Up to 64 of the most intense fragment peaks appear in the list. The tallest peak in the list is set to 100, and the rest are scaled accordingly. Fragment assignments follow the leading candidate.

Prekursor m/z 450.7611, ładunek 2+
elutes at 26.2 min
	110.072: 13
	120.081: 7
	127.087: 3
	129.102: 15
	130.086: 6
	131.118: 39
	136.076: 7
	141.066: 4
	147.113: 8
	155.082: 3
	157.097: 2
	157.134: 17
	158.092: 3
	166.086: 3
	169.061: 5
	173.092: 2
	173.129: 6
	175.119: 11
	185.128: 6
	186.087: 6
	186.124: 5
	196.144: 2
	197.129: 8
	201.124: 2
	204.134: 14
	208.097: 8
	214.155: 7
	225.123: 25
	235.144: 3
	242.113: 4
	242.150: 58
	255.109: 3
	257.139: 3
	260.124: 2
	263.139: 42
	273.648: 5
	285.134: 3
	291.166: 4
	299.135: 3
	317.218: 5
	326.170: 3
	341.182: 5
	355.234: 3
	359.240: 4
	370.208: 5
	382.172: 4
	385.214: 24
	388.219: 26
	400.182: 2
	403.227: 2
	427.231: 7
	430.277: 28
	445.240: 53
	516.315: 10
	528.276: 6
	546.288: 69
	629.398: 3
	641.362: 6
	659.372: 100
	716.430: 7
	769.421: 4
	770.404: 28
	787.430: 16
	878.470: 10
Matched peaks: y1 +K 147.113, y2 +G 204.134, y3 +S 291.166, y4 +P 388.219, y5 +G 445.240, y6 +T 546.288, y6²⁺ 273.648, y7 +I 659.372, y8 +Q 787.430, b2 +IQ 242.150, b3 +I 355.234, y1-H2O 129.102, y1-NH3 130.086, y2-H2O 186.124, y4-H2O 370.208, y5-H2O 427.231, y6-H2O 528.276, y7-H2O 641.362, y8-H2O 769.421, y8-NH3 770.404, y8-H2O²⁺ 385.214, b2-NH3 225.123, a2 214.155, GP-CO internal 127.087, GP internal 155.082, GPS internal 242.113, GPSG internal 299.135
Likeliest peptide: IQITGPSGK (prob. 99%)
Modified residues: none | Explained intensity: 63% | Bonds covered: 8 of 8

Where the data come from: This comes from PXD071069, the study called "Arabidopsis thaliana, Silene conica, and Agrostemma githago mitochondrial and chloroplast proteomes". Sample details: organism: Arabidopsis thaliana; strain: Col-0; material: purified chloroplasts from rosette leaves; time: about 9 weeks after sowing; medium: potting mix, short day (10 h light); extract: PreOmics iST lysis, S-trap tryptic digest. For digestion, trypsin was used. Instrument and fragmentation method: Q Exactive HF, HCD.